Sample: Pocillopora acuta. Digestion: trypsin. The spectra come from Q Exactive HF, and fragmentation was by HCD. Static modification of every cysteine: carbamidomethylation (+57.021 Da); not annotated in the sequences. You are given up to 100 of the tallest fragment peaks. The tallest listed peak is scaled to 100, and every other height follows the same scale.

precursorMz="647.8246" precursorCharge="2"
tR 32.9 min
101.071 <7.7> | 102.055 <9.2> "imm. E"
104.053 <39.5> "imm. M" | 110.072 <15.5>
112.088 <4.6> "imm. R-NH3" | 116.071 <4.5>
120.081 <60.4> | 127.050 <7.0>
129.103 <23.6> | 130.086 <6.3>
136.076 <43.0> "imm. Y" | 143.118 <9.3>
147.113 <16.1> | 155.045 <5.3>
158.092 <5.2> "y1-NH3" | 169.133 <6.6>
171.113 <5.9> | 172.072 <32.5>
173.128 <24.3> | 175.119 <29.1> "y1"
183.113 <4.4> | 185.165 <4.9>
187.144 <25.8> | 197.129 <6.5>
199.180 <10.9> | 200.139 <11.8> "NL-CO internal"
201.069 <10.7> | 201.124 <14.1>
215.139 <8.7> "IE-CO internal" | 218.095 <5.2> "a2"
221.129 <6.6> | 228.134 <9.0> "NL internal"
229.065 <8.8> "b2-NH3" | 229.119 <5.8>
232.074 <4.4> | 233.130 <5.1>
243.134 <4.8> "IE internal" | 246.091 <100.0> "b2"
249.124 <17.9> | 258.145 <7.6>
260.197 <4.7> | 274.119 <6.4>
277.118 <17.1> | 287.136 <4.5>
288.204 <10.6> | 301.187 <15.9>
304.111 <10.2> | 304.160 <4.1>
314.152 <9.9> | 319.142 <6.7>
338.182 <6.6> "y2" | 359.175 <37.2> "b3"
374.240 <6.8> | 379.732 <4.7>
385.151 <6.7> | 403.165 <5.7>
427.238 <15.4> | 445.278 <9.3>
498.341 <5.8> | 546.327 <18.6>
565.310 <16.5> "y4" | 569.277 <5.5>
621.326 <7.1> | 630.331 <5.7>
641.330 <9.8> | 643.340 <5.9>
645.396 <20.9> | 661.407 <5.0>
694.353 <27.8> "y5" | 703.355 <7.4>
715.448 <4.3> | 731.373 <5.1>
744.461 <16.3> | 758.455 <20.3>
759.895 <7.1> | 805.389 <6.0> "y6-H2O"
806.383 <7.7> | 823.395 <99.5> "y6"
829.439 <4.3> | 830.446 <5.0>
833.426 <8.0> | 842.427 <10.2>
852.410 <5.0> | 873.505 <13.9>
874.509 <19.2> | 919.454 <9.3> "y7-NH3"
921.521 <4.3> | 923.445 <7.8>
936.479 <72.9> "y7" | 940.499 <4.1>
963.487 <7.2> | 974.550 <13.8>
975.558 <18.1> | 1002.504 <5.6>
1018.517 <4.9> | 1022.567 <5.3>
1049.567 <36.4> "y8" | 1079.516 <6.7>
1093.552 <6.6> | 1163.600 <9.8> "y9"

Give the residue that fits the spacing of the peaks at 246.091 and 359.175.
For a gap of 113.084, the match is leucine or isoleucine (L/I), with residue mass 113.084.

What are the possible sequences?
MNLIEENIYR
Conf.: 0.99
Looks chimeric with: GNFTEVVTANLK [z=2] - y1 147.113, b2 172.072, y2 260.197, b3 319.142, y3 374.240, y4 445.278, y5 546.327, y6 645.396, y7 744.461, y8 873.505, y9 974.550